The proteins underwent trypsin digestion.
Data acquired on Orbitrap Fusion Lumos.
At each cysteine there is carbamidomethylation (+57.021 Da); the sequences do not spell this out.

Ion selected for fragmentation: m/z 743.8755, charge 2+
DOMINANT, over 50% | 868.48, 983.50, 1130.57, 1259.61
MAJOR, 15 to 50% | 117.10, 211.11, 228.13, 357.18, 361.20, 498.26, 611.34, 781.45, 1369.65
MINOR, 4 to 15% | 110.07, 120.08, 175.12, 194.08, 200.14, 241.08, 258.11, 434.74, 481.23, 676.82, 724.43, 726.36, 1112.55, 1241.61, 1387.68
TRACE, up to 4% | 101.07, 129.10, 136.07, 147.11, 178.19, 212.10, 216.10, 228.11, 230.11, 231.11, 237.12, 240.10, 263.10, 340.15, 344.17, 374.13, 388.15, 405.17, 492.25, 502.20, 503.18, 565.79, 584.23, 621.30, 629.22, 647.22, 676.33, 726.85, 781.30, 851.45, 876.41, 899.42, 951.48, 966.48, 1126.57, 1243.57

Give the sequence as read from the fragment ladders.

The neutral mass is 1485.736 Da for the 2+ precursor at m/z 743.8755.

Reading from the C-terminal end, the y series starts at water plus a proton (19.018):
y1 175.12: +156.10 = R
y2 361.20: +186.08 = W
y3 498.26: +137.06 = H
y4 611.34: +113.08 = L/I
y5 724.43: +113.09 = L/I
y6 781.45: +57.02 = G
y7 868.48: +87.03 = S
y8 983.50: +115.02 = D
y9 1130.57: +147.07 = F
y10 1259.61: +129.04 = E
y11 1387.68: +128.07 = Q
Gap from the last y ion to MH+: 99.06 = V

The b series goes from the N-terminus, and its starting value is a proton (1.007):
b2 228.13: +227.12 = perhaps A + R, or L/I + N, or Q + V (order unknown)
b3 357.18: +129.05 = E
b ion 876.41: +519.23 = a stretch of undetermined residues

With a calculated mass of 1485.736 Da, VQEFDSGLLHWR is the matched peptide. The steps do not tell L from I, so the letters chosen there are not shown by the ladders.

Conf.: very high
Peak assignments: [(101.07, "imm(Q)"), (110.07, "imm(H)"), (120.08, "imm(F)"), (175.12, "y1"), (200.14, "a2"), (211.11, "b2-NH3"), (228.13, "b2"), (230.11, "internal QE-CO"), (240.10, "internal QE-H2O"), (258.11, "internal QE"), (263.10, "internal FD"), (340.15, "b3-NH3"), (344.17, "y2-NH3"), (357.18, "b3"), (361.20, "y2"), (405.17, "internal QEF"), (434.74, "y7(2+)"), (481.23, "y3-NH3"), (492.25, "y8(2+)"), (498.26, "y3"), (565.79, "y9(2+)"), (611.34, "y4"), (621.30, "y10-H2O(2+)"), (724.43, "y5"), (781.45, "y6"), (851.45, "y7-NH3"), (868.48, "y7"), (876.41, "b8"), (966.48, "y8-NH3"), (983.50, "y8"), (1112.55, "y9-H2O"), (1130.57, "y9"), (1241.61, "y10-H2O"), (1259.61, "y10"), (1369.65, "y11-H2O"), (1387.68, "y11")]